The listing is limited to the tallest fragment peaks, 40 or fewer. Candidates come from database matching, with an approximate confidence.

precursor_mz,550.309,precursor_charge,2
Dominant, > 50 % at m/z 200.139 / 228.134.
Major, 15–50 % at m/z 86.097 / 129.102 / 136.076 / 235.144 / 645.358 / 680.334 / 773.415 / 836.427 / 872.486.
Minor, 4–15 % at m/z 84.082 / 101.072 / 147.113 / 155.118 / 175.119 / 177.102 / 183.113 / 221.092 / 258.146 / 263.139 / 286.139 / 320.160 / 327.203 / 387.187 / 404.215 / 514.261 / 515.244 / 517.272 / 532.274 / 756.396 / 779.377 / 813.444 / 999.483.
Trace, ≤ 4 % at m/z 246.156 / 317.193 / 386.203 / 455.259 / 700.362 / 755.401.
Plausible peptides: {"[Carbamidomethyl]-GLVQLQQEK": 0.70, "another sequence or form": 0.30}
Measured neutral mass: 1098.603 Da
Assignments:
- 147.113: y1
- 404.215: y3
- 532.274: y4
- 645.358: y5
- 773.415: y6
- 872.486: y7
- 228.134: b2
- 327.203: b3
- 455.259: b4
- 129.102: y1-H2O
- 258.146: y2-H2O
- 386.203: y3-H2O
- 387.187: y3-NH3
- 514.261: y4-H2O
- 515.244: y4-NH3
- 755.401: y6-H2O
- 756.396: y6-NH3
- 200.139: a2
- 84.082: immonium K-NH3
- 86.097: immonium L/I
- 101.072: immonium Q

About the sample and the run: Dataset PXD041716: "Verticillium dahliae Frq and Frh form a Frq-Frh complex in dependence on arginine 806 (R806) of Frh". Source organism: Verticillium dahliae JR2. Conditions of this sample: strain: JR2; material: mycelium; medium: simulated xylem medium; time: 2 days; extract: GFP pull-down eluate. The protease used was trypsin. MS/MS acquired on Q Exactive HF. The software merged each recognised isotope cluster into one peak at charge 1.